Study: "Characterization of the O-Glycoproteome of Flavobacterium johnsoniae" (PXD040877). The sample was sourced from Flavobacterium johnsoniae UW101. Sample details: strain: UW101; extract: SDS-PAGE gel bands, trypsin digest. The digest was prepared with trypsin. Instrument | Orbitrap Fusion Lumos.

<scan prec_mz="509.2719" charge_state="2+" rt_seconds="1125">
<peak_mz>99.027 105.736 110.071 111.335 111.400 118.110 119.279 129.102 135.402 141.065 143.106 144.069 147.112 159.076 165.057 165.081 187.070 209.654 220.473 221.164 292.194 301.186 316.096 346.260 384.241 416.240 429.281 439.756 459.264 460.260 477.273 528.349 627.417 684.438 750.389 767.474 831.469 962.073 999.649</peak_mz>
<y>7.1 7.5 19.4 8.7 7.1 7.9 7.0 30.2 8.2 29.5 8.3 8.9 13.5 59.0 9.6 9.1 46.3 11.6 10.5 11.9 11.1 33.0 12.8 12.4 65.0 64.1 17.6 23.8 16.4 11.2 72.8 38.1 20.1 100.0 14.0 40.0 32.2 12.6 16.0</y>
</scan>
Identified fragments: 129.102 y1-H2O+, 147.112 y1+, 159.076 a2+, 187.070 b2+, 301.186 y3+, 316.096 b3-H2O+, 384.241 y8-CH4SO++, 416.240 y8++, 429.281 y4+, 477.273 precursor-CH4SO++, 528.349 y5+, 627.417 y6+, 684.438 y7+, 767.474 y8-CH4SO+, 831.469 y8+
First choice: GEM(ox)GVVKGPK
Confidence: 0.99
Modifications: oxidation on M3 | Error: -3.2 ppm | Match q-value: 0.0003 | Source protein: GldM (gldM, A5FIT0)